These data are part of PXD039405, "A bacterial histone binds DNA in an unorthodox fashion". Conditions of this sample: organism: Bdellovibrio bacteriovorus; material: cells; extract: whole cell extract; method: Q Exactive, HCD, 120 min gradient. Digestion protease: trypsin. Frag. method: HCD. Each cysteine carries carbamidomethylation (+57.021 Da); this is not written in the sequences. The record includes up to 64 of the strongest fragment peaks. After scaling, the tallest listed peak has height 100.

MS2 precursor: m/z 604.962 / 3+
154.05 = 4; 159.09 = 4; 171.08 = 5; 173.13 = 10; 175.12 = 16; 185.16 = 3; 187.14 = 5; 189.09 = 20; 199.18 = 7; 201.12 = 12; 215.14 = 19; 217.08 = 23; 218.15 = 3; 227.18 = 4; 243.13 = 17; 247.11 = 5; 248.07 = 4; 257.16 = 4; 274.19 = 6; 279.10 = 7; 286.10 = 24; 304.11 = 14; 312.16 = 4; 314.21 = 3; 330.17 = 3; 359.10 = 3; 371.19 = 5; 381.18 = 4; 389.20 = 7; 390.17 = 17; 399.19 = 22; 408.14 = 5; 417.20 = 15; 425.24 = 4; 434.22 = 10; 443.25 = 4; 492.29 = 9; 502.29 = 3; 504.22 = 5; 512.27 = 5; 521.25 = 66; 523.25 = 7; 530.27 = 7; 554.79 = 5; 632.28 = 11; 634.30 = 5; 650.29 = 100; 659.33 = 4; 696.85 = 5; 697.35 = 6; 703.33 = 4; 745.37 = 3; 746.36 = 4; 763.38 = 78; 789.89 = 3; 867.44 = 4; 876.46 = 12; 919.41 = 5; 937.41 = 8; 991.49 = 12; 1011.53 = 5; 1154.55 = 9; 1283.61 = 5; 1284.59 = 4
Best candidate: SESIIEYDILESCVR [confident, 99%]
Modified residues: only the fixed ones | Chemical formula: C77H125N19O29S | Theoretical neutral mass: 1811.8611 Da | Share of listed intensity explained: 81% | Bond coverage: 12 of 14 | From protein: Glutamine--tRNA ligase (glnS, A0A1Z3N9S1)
Annotated peaks:
175.12  y1
274.19  y2
434.22  y3
521.25  y4
650.29  y5
763.38  y6
876.46  y7
991.49  y8
1154.55  y9
217.08  b2
304.11  b3
417.20  b4
659.33  b6
937.41  b8
257.16  y2-NH3
504.22  y4-NH3
632.28  y5-H2O
789.89  y13-H2O++
286.10  b3-H2O
399.19  b4-H2O
512.27  b5-H2O
919.41  b8-H2O
189.09  a2
389.20  a4
173.13  internal SI-CO
199.18  internal II-CO
201.12  internal SI
215.14  internal IE-CO
227.18  internal II
243.13  internal IE
248.07  internal SC
279.10  internal YD
312.16  internal ESI-H2O
314.21  internal SII
330.17  internal ESI
408.14  internal EYD
443.25  internal ESII